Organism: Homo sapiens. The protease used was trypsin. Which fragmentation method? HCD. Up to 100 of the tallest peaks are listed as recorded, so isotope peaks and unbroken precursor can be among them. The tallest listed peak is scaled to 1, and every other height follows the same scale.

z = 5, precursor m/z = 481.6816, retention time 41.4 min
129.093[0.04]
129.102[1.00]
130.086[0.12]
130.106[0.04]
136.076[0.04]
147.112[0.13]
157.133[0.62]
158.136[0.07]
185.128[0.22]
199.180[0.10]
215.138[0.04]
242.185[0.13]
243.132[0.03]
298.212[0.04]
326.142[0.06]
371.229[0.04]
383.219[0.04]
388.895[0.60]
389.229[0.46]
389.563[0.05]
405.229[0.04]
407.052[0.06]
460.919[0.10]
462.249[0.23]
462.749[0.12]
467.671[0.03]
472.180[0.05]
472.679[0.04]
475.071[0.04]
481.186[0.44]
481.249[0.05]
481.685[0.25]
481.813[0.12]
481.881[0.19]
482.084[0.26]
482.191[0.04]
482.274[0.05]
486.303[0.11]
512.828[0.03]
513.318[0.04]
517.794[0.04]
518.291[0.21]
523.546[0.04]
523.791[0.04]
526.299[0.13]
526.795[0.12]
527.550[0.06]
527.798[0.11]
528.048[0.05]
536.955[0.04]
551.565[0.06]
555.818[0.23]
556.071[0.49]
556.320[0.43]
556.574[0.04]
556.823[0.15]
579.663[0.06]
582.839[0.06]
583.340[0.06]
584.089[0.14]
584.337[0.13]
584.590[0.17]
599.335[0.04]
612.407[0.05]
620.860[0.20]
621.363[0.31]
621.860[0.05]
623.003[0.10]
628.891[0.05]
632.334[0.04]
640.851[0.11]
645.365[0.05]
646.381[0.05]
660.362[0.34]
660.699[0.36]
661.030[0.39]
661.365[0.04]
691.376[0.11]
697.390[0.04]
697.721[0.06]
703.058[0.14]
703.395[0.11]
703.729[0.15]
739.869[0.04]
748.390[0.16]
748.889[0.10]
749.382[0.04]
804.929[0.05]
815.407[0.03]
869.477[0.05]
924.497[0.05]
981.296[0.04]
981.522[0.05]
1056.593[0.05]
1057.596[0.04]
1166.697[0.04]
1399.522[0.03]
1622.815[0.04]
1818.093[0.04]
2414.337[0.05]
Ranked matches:
- ALLKLEKLDTDLKNYKGNSIK - high
Mods: none | Elemental formula: C108H186N28O33 | Error: -0.9 ppm | Matched intensity: 55% | Protein's organism: Homo sapiens | Precursor neutral mass: 2403.372 Da | Residues whose order the peaks leave open: A1-L2, L5-K7, T10-D11, G17-I20
Assignments:
| m/z | ion |
|---|---|
| 129.102 | y1-H2O |
| 157.133 | a2 |
| 388.895 | y10^3 |
| 389.229 | y10^3 isotope |
| 661.030 | y17^3 2nd isotope |
| 660.699 | y17^3 isotope |
| 660.362 | y17^3 |
| 462.249 | y8^2 |
| 185.128 | b2 |
| 518.291 | y5 |
| 620.860 | b11^2 |
| 748.390 | y13^2 |
| 703.729 | y18^3 2nd isotope |
| 703.058 | y18^3 |
| 526.299 | y9^2 |
| 147.112 | y1 |
| 242.185 | y2-H2O |
| 526.795 | y9^2 isotope |
| 462.749 | y8^2 isotope |
| 130.086 | y1-NH3 |
| 703.395 | y18^3 isotope |
| 460.919 | y12^3 |
| 748.889 | y13^2 isotope |
| 158.136 | a2 isotope |
| 583.340 | y10^2 isotope |
| 582.839 | y10^2 |
| 804.929 | y14^2 |
| 389.563 | y10^3 2nd isotope |
| 646.381 | y6 |
| 981.522 | y17-NH3^2 |
| 924.497 | y16-H2O^2 |
| 661.365 | y17^3 3rd isotope |
| 405.229 | y7^2 |
| 371.229 | int(KLE) |
| 130.106 | y1-H2O isotope |
| 536.955 | y14^3 |
| 739.869 | y13-NH3^2 |
| 298.212 | b3 |
| 136.076 | immonium Y |
| 215.138 | int(LE-CO) |
| 512.828 | b9^2 |
| 243.132 | int(LE) |